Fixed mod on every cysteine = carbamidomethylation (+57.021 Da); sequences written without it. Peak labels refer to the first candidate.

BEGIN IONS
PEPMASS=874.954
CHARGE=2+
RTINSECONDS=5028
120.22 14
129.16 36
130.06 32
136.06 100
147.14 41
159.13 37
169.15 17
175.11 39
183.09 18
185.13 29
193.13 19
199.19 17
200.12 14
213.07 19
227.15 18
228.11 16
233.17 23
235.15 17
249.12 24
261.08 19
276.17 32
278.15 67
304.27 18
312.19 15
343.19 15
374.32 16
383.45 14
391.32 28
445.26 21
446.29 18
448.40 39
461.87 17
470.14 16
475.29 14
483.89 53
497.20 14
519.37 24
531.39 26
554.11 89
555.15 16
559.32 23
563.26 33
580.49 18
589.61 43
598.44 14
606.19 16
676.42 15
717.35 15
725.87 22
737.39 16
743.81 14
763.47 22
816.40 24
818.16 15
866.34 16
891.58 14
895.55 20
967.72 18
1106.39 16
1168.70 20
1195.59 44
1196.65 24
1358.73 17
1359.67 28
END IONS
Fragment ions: {"y1-H2O": 129.16, "imm Y": 136.06, "y1": 147.14, "y2-NH3": 261.08, "y2": 278.15, "b3-NH3": 312.19, "y3": 391.32, "b9++": 448.40, "b10++": 483.89, "b11++": 519.37, "b12++": 563.26, "b13++": 598.44, "b9": 895.55, "b13": 1195.59, "b13 iso1": 1196.65, "b14": 1358.73}
Best match: DRGIGGPIEAASAYLMK
Match confidence: 0.99
Chemical formula: C76H125N21O24S
Calculated monoisotopic mass: 1747.8927 Da
Precursor neutral mass: 1747.893 Da

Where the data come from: The sample material stems from Mycolicibacterium smegmatis. Sample conditions: material: whole cells; medium: Middlebrook 7H9; time: mid-exponential phase (OD600 0.8); genotype: wild type. Digested with trypsin. The mass spectrometer used for acquisition was Orbitrap Fusion. MS2 resolution: low (0.5 m/z tolerance).